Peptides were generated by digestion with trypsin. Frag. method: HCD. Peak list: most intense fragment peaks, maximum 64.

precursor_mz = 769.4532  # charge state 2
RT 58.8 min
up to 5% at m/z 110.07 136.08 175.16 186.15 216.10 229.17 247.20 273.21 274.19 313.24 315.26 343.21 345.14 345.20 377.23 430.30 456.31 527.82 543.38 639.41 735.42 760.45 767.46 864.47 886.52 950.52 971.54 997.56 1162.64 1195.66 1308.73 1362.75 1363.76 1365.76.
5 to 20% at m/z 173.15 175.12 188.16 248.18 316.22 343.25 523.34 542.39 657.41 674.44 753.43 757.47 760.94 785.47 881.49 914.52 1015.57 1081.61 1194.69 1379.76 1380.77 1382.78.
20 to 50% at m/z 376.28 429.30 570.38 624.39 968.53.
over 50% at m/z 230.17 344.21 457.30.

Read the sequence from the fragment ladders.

Precursor record: m/z 769.4532 | charge 2+ | neutral mass 1536.892 Da.

y ions, from the C-terminus, starting at water plus a proton (19.018):
y1 376.28: +357.26 = K(+229.16)
y2 523.34: +147.06 = F
y3 624.39: +101.05 = T
y4 753.43: +129.04 = E
y5 881.49: +128.06 = Q
y6 968.53: +87.04 = S
y7 1081.61: +113.08 = L/I
y8 1194.69: +113.08 = L/I
Delta (MH+ - last y): 343.21 = N with the terminal +229.16

b ladder as read from the N-terminus, with a proton (1.007) as the base:
b1 344.21: +343.20 = N with the terminal +229.16
b2 457.30: +113.09 = L/I
b3 570.38: +113.08 = L/I
b4 657.41: +87.03 = S
b5 785.47: +128.06 = Q
b6 914.52: +129.05 = E
b7 1015.57: +101.05 = T
b8 1162.64: +147.07 = F
MH+ less water exceeds the last b ion by 357.25, corresponding to K(+229.16)

Peptide: [TMT6plex]-NLISQETFK[TMT6plex] | calculated mass: 1536.892 Da. Caveat: nothing in these steps tells L from I.

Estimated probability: 0.99
Fragment ions:
376.28  y1
523.34  y2
624.39  y3
753.43  y4
881.49  y5
968.53  y6
1081.61  y7
1194.69  y8
344.21  b1
457.30  b2
570.38  b3
657.41  b4
785.47  b5
914.52  b6
1015.57  b7
1162.64  b8
864.47  y5-NH3
950.52  y6-H2O
639.41  b4-H2O
767.46  b5-H2O
997.56  b7-H2O
316.22  a1
429.30  a2
542.39  a3
757.47  a5
886.52  a6
760.45  p-H2O(2+)
760.94  p-NH3(2+)
216.10  int. SQ
345.14  int. SQE
230.17  cleaved tag